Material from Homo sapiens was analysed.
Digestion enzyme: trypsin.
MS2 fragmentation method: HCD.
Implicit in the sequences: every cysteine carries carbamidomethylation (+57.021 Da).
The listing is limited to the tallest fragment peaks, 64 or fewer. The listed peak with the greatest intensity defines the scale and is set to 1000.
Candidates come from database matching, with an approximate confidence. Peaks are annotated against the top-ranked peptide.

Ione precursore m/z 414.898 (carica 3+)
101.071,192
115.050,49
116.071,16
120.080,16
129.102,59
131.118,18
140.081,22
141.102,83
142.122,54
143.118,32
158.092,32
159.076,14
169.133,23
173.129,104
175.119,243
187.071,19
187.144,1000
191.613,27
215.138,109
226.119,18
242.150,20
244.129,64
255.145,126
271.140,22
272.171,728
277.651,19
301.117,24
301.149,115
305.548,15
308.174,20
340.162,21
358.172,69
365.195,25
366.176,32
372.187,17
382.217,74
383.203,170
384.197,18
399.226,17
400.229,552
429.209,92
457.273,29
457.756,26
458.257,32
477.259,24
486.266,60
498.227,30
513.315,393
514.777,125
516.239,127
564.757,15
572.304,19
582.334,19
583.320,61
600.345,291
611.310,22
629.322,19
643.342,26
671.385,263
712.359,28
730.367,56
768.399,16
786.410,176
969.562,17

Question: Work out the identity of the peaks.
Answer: y1 175.12, y2 272.17, y3 400.23, y4 513.32, y5 600.35, y6 671.39, y7 786.41, y8 2+ 457.76, b1 115.05, b4 457.27, b5 572.30, b6 643.34, b7 730.37, b9 2+ 486.27, y1-NH3 158.09, y2-NH3 255.15, y3-H2O 382.22, y3-NH3 383.20, y5-H2O 582.33, y5-NH3 583.32, y7-H2O 768.40, b5-H2O 2+ 277.65, b7-H2O 712.36, b9-H2O 2+ 477.26, internal-AS 159.08, internal-DA 187.07, internal-TI-CO 187.14, internal-TI 215.14, internal-QP 226.12, internal-LQ 242.15, internal-KD 244.13, internal-TIKD 458.26, imm. Q 101.07

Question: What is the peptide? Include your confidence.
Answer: (carb)-ATIKDASLQPR
Est. probability: 99%

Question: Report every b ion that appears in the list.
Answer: b1, b4, b5, b6, b7 and b9.

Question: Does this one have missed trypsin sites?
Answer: 1, C-terminal to K4.

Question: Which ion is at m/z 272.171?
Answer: The annotation at m/z 272.171 is y2, which stands for the last 2 residues (PR), charge 1+.

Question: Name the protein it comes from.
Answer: E3 ubiquitin-protein ligase RNF114 (RNF114, Q9Y508), residues 123 to 133.